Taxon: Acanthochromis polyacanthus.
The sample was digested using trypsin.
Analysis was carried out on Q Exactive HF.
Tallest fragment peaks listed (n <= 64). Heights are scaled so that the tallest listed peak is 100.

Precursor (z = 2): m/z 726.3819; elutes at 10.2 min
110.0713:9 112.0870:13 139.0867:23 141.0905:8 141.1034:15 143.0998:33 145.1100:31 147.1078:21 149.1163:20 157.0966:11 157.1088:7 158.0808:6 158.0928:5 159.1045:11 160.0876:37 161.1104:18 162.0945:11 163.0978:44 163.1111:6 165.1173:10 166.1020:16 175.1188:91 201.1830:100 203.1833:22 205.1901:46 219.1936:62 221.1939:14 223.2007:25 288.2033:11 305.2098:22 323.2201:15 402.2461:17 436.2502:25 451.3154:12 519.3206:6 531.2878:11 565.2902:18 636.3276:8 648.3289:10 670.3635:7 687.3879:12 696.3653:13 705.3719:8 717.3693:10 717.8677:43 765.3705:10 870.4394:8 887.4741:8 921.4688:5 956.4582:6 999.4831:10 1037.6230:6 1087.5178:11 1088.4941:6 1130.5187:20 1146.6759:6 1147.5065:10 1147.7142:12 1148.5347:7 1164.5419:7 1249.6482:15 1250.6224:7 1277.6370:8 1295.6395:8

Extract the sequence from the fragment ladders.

The neutral mass of the precursor (m/z 726.3819, 2+) is 1450.749 Da.

From the C-terminus, the y series, with water plus one proton (19.018) as its origin:
y1 175.1188: +156.1010 = R
y2 288.2033: +113.0845 = L/I
y3 402.2461: +114.0428 = N
y4 531.2878: +129.0417 = E
y5 687.3879: +156.1001 = R
y7 887.4741: +200.0862 = a gap (could be A + E, in either order)
Last y ion to MH+: 564.28 = a gap (could be E + M, after taking off the terminal +304.21, in either order)

b ions in order from the N-terminus, measured from a proton (1.007):
b1 436.2502: +435.2429 = M with the terminal +304.21
b2 565.2902: +129.0400 = E
b3 636.3276: +71.0374 = A
b4 765.3705: +129.0429 = E
b5 921.4688: +156.0983 = R
b7 1164.5419: +243.0731 = a gap (could be D + Q, or E + N, in either order)
b8 1277.6370: +113.0951 = L/I
The whole peptide (MH+ - H2O) lies 156.11 above the last b ion, matching R

The peptide comes out as (itraq8)-MEAERENIR, calculated mass 1450.751 Da. The mass differences alone cannot distinguish L from I.

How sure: confident
Interpreted peaks:
112.0870: imm. R-NH3
157.1088: y1-H2O
158.0928: y1-NH3
175.1188: y1
288.2033: y2
305.2098: intact tag
402.2461: y3
436.2502: b1
531.2878: y4
565.2902: b2
636.3276: b3
670.3635: y5-NH3
687.3879: y5
717.3693: prec-H2O++
717.8677: prec-NH3++
765.3705: b4
870.4394: y7-NH3
887.4741: y7
921.4688: b5
999.4831: y8-NH3
1147.5065: b7-NH3
1164.5419: b7
1249.6482: a8
1277.6370: b8